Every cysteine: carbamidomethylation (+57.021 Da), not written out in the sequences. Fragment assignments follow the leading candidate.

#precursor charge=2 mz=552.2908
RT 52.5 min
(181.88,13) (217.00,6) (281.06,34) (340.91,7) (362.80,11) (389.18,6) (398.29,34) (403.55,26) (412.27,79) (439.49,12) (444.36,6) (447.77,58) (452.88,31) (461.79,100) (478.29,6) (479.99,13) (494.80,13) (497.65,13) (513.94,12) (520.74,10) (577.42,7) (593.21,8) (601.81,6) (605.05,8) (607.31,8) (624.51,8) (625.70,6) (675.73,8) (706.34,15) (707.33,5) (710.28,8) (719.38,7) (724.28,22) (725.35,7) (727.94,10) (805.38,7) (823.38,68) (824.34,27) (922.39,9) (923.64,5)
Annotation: y1 at 181.88; y2 at 281.06; y7(2+) at 444.36; y8(2+) at 494.80; b2 at 217.00; b6 at 724.28; b6(2+) at 362.80; b7 at 823.38; b7(2+) at 412.27; b8 at 922.39; b8(2+) at 461.79; b5-18 at 593.21; b6-18 at 706.34; b7-18 at 805.38; b6 13C at 725.35; b7 13C at 824.34
Peptide: DTEKHIVVY (99%)
PTMs: none; Theoretical neutral mass: 1102.5659 Da; Mass error: +1.1 ppm; Intensity explained: 58%; Stretches of unproven order: E3-I6

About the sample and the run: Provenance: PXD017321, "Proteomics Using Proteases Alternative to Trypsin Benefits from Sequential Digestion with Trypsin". The sample was sourced from Schizosaccharomyces pombe OY26. Recorded for this sample: strain: oy26; material: whole cell lysate; extract: in-gel digest with AspN. The proteins were cleaved with Asp-N. Setup: LTQ Orbitrap Elite, CID. Expect fragment mass errors of up to 0.5 m/z.